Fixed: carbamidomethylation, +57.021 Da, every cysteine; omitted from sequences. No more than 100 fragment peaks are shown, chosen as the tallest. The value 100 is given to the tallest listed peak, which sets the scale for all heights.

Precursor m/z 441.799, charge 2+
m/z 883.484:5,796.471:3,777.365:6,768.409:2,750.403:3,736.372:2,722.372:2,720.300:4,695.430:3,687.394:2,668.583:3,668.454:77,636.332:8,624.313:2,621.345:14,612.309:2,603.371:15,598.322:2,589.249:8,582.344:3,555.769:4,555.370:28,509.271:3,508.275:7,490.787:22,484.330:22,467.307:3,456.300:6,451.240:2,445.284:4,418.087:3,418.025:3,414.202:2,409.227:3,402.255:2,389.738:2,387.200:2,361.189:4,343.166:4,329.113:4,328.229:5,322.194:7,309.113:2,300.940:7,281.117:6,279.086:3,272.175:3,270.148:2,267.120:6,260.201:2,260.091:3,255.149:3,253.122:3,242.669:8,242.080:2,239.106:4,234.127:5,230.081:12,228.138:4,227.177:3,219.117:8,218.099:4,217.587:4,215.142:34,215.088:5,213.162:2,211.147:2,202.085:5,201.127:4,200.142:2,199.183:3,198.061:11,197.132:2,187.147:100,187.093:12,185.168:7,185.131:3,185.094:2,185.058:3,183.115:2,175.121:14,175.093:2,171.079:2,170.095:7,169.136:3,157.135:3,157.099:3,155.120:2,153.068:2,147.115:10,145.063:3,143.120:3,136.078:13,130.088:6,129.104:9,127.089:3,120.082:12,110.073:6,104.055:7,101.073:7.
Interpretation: TIIAPVLR
Certainty: 90%
PTMs: none
Explained intensity: 44%
Bond coverage: 4 of 7
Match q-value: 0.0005
Order not fixed by the main ion series: T1-I2, P5-L7
Ion assignments:
187.15 a2
668.45 y6
215.14 b2
555.37 y5
484.33 y4
175.12 y1
242.67 y4²⁺
185.17 int VL-CO
328.23 b3
157.14 int IA-CO
185.13 int IA
467.31 y4-NH3
227.18 int II
199.18 int II-CO
213.16 int VL
197.13 b2-H2O

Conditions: Sample details: material: bacterial cells; medium: meat simulation medium; time: exponential growth phase. The sample was digested using trypsin. Precursors were fragmented using HCD; instrument: Q Exactive HF-X.